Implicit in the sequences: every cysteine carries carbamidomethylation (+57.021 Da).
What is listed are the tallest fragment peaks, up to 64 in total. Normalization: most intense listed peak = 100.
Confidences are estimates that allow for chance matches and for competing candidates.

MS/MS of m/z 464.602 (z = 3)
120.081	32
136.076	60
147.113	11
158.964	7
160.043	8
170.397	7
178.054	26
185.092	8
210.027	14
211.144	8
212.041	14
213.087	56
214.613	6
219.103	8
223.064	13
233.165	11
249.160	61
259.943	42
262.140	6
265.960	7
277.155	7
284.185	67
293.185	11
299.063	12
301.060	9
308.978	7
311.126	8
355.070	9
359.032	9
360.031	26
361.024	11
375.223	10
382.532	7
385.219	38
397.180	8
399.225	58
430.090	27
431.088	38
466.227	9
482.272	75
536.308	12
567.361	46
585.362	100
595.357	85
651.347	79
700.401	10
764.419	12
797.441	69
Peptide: LRDPLPDPLLDK
Assignment confidence: 99%
Calculated mass: 1390.7820 Da; Matched intensity: 47%; Bond coverage: 7 of 11; Precursor neutral mass: 1390.784 Da; Specificity: one end was not made by the enzyme
Fragment ions:
ion	m/z
y1	147.11
DP-CO internal	185.09
PL internal	211.14
DP internal	213.09
y2	262.14
y5++	293.19
y3	375.22
b3	385.22
y7++	399.23
b4	482.27
PDPLL internal	536.31
a5	567.36
y5	585.36
b5	595.36
y7	797.44

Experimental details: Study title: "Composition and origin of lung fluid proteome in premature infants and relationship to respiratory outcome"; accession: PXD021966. The sample was taken from Homo sapiens. Global proteomics of tracheal aspirate and plasma from intubated extremely premature infants with lung injury, to find the composition and origin of lung fluid proteins and candidate biomarkers of later respiratory outcome. This deposit contains tracheal aspirate and plasma runs from different infants. Experimental condition: material: tracheal aspirate; clinical group: intubated premature infant with lung injury. Digestion was done with trypsin. Instrument = Q Exactive; fragmentation = HCD.